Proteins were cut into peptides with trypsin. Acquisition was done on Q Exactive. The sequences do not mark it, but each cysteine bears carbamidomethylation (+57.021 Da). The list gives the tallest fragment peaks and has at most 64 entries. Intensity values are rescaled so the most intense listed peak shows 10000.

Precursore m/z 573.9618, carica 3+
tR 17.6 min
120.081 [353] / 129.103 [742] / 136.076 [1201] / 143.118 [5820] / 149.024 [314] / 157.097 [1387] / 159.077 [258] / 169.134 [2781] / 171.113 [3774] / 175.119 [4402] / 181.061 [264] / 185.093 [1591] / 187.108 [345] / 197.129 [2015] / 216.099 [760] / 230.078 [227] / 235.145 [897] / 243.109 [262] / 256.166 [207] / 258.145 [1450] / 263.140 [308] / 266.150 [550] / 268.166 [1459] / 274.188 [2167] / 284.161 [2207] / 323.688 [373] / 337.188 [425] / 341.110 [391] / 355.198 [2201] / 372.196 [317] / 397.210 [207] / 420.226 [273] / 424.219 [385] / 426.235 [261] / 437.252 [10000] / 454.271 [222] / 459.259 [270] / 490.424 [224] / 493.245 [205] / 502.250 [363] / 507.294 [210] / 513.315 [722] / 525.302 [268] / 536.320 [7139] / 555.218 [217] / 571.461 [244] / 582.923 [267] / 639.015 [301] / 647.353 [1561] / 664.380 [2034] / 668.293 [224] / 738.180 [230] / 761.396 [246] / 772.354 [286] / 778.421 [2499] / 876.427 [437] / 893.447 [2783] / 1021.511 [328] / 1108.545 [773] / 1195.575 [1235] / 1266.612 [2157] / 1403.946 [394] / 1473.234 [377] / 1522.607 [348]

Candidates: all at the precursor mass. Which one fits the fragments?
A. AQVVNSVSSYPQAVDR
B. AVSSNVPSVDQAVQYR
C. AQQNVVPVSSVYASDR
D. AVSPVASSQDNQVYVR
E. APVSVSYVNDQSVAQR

Candidate D: AVSPVASSQDNQVYVR.

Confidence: firm
Fragment ions: imm Y 136.076 | a2 143.118 | internal SP-CO 157.097 | internal AS 159.077 | internal PV-CO 169.134 | b2 171.113 | y1 175.119 | internal SP 185.093 | internal VS 187.108 | internal PV 197.129 | internal SQ 216.099 | internal DN 230.078 | internal VY-CO 235.145 | internal NQ 243.109 | b3 258.145 | internal VY 263.140 | internal VSP-H2O 266.150 | internal PVA 268.166 | y2 274.188 | internal VSP 284.161 | b4-H2O 337.188 | b4 355.198 | y3-NH3 420.226 | y3 437.252 | b5 454.271 | y8-H2O++ 502.250 | b6-H2O 507.294 | b6 525.302 | y4 536.320 | y5-NH3 647.353 | y5 664.380 | y6-NH3 761.396 | y6 778.421 | y7-NH3 876.427 | y7 893.447 | y8 1021.511 | y9 1108.545 | y10 1195.575 | y11 1266.612